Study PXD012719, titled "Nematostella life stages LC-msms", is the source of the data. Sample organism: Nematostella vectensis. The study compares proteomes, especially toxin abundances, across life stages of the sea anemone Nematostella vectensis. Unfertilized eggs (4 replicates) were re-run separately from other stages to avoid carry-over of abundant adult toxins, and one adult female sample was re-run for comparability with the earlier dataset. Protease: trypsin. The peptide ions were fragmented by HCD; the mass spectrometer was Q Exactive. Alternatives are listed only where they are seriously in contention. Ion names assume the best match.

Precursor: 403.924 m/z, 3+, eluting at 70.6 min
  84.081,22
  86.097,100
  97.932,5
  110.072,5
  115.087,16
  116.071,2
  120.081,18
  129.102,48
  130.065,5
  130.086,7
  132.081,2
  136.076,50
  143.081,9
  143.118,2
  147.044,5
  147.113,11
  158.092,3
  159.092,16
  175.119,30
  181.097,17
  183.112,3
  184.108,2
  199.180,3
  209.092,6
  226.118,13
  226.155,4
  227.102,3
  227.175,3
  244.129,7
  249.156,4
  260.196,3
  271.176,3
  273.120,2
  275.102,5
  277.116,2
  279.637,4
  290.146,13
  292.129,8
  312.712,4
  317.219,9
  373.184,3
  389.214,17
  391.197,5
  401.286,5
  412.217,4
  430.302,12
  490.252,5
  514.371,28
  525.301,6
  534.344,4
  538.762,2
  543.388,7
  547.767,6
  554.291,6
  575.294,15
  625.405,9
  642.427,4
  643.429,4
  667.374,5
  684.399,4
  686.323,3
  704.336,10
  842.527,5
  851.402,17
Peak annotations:
m/z 147.113: y1
m/z 260.196: y2
m/z 317.219: y3
m/z 430.302: y4
m/z 543.388: y5
m/z 842.527: y8
m/z 534.344: y10 2+
m/z 143.081: b2
m/z 554.291: b6
m/z 667.374: b7
m/z 129.102: y1-H2O
m/z 130.086: y1-NH3
m/z 115.087: a2
m/z 412.217: internal APKD
m/z 525.301: internal PKDAI
m/z 84.081: imm K-NH3
m/z 86.097: imm L/I
ID: AAPKDAIILGLK
Probability: 0.99
Molecular formula: C56H100N14O15 | Monoisotopic mass: 1208.7493 Da | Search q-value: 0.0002 | Residues whose order the peaks leave open: P3-K4, D5-A6
Apparently also in the isolation window: LDKFEWVDR (3+), giving y1 175.119, y2 290.146, y3 389.214, y4 575.294, y5 704.336, y6 851.402